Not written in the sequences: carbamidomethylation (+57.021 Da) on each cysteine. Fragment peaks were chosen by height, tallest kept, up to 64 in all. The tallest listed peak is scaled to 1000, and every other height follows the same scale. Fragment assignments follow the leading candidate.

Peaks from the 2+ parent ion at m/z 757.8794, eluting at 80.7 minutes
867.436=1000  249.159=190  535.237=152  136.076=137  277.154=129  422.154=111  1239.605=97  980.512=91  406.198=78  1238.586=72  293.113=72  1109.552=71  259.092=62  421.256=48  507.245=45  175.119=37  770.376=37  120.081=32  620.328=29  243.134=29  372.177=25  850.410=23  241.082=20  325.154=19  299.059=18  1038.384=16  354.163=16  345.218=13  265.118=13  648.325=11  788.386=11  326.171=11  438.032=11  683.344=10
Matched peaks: 175.119 is y1 +R | 421.256 is y3 +FV | 683.344 is y5 +FD | 770.376 is y6 +S | 867.436 is y7 +P | 980.512 is y8 +I | 1109.552 is y9 +E | 1238.586 is y10 +E | 277.154 is b2 +IY | 406.198 is b3 +E | 535.237 is b4 +E | 648.325 is b5 +I | 850.410 is y7-17 | 249.159 is a2 | 507.245 is a4 | 620.328 is a5 | 241.082 is internal EE-18 | 243.134 is internal EI | 259.092 is internal EE | 265.118 is internal YE-28 | 293.113 is internal YE | 354.163 is internal EEI-18 | 372.177 is internal EEI | 422.154 is internal YEE | 120.081 is imm(F) | 136.076 is imm(Y)
Top candidate: IYEEIPSFDFVR, almost certain
Formula: C72H103N15O21 | Calculated mass: 1513.7453 Da | Precursor mass error: -0.7 ppm | Explained intensity: 93% | Cleavages seen: 8 of 11 | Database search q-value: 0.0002 | Protein match: Male fertility factor kl3 (kl-3, A8Y5B7) | Residues the ladder does not order: I1-Y2, F8-D9, F10-V11

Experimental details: Sample origin: Drosophila melanogaster. Recorded for this sample: strain: w1118; material: sperm from seminal vesicles; time: 7 days old; medium: cornmeal medium. The enzyme used for digestion was trypsin. Instrument used: Q Exactive.